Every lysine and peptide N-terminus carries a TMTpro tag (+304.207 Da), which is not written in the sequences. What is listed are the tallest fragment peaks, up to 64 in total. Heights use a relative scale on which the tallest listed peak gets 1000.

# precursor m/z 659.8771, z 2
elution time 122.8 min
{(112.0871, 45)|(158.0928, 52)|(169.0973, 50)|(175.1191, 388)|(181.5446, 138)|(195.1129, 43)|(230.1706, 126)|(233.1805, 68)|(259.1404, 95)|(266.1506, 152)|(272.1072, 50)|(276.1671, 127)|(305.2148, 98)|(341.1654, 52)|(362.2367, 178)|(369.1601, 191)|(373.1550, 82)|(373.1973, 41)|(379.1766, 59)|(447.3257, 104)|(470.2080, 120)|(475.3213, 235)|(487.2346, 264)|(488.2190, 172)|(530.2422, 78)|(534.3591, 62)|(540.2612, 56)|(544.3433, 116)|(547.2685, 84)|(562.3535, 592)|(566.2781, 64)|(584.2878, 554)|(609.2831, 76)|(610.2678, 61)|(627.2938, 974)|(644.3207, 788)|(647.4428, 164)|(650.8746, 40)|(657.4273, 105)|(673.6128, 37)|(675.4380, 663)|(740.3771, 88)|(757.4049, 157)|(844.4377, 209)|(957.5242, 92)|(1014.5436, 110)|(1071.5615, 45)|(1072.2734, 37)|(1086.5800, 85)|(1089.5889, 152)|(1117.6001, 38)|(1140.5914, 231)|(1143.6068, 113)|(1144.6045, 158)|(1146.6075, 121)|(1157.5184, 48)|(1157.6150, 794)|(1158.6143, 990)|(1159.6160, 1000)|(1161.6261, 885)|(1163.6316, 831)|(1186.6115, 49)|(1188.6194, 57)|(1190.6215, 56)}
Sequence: GLSLPPACTR, 99%
Modified residues: only the fixed ones
Formula: C51[13C]7H100N14[15N]2O16S
Theoretical neutral mass: 1317.7399 Da
Share of listed intensity explained: 45%
Source protein: Creatine kinase U-type, mitochondrial (Ckmt1, P30275)
Organism: Mus musculus
Identified fragments: R-NH3 immonium 112.09; y1-NH3 158.09; y1 175.12; y2-NH3 259.14; internal PPA 266.15; internal PAC 272.11; y2 276.17; whole tag 305.21; b1 362.24; internal PPAC 369.16; internal PACT 373.16; y3 379.18; a2 447.33; internal PPACT 470.21; b2 475.32; y5-NH3 530.24; a3 534.36; b3-H2O 544.34; y5 547.27; b3 562.35; y6-NH3 627.29; y6 644.32; a4 647.44; precursor-H2O++ 650.87; b4-H2O 657.43; b4 675.44; y7-NH3 740.38; y7 757.40; y8 844.44; y9 957.52

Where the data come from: The sample originates from Mus musculus. Sample conditions: strain: Ts65Dn x B6C3F1 offspring; material: cerebral cortex synaptic fraction; extract: Triton-insoluble synaptic fraction. The peptides come from proteins digested with trypsin. Source instrument: Orbitrap Fusion.